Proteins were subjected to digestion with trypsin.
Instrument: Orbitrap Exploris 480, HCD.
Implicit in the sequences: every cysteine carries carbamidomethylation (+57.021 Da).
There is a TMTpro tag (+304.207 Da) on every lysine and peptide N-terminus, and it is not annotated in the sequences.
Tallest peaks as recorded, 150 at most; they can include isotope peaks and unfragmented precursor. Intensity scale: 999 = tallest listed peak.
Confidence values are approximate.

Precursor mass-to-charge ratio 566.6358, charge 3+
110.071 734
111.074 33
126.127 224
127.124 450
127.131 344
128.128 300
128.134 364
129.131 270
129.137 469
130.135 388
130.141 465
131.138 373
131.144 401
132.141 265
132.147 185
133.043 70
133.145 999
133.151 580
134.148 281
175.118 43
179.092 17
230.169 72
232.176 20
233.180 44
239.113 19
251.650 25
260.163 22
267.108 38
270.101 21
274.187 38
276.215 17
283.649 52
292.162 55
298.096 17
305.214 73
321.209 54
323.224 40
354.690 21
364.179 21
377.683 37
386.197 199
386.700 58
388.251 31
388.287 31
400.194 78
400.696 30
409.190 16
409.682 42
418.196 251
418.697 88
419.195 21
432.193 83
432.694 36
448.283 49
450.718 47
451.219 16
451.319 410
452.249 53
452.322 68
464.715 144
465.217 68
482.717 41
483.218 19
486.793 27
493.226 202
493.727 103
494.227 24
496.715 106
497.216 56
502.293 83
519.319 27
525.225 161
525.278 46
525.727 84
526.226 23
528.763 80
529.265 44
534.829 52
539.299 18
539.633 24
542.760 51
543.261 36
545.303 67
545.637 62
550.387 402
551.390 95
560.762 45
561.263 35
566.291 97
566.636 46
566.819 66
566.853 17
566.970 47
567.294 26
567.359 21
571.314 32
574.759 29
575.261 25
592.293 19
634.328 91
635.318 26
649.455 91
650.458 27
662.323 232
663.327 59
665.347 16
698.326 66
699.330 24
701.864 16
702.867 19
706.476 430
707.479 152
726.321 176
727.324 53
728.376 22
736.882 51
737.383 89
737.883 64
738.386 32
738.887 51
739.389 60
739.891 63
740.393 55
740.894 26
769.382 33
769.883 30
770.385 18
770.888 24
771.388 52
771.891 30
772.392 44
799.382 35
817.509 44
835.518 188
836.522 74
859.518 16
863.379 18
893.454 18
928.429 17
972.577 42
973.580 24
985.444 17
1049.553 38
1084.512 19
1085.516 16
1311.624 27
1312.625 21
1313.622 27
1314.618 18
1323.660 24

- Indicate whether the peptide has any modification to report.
  Yes. Present: oxidation on M1.

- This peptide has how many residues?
  Residue count: 9.

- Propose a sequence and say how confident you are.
  M(+15.99)NCHEGVVK 99%

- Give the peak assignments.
  y_1 451.319
y_2 550.387
y_3 649.455
y_4 706.476
y_5 835.518
y_6 972.577
y_6^2 486.793
b_1 452.249
b_3 726.321
b_4 863.379
b_4^2 432.193
b_5^2 496.715
b_6^2 525.225
b_7^2 574.759
y_5-H2O 817.509
b_2-CH4SO 502.293
b_3-CH4SO 662.323
b_4-CH4SO 799.382
b_5-CH4SO 928.429
b_6-CH4SO 985.444
b_7-CH4SO 1084.512
a_3 698.326
parent-CH4SO^3 545.303
parent^3 566.636
HE-CO internal 239.113
HE internal 267.108
CH-CO internal 270.101
CH internal 298.096
H immonium 110.071
C(cam) immonium 133.043
whole tag 305.214
reporter 126.127
reporter 127.124
reporter 127.131
reporter 128.128
reporter 128.134
reporter 129.131
reporter 129.137
reporter 130.135
reporter 130.141
reporter 131.138
reporter 131.144
reporter 132.141
reporter 132.147
reporter 133.145
reporter 133.151
reporter 134.148
H immonium 13C 111.074
b_4^2 13C 432.694
y_1 13C 452.322
b_5^2 13C 497.216
b_6^2 13C 525.727
b_6^2 13C2 526.226
parent-CH4SO^3 13C 545.637
y_2 13C 551.390
parent^3 13C 566.970
b_7^2 13C 575.261
y_3 13C 650.458
b_3-CH4SO 13C 663.327
a_3 13C 699.330
y_4 13C 707.479
b_3 13C 727.324
y_5 13C 836.522
y_6 13C 973.580
b_7-CH4SO 13C 1085.516

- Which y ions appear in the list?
  y1, y2, y3, y4, y5 and y6.

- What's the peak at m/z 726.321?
  The peak at m/z 726.321 is the ion b_3, which here means the first 3 residues (MNC), charge 1+.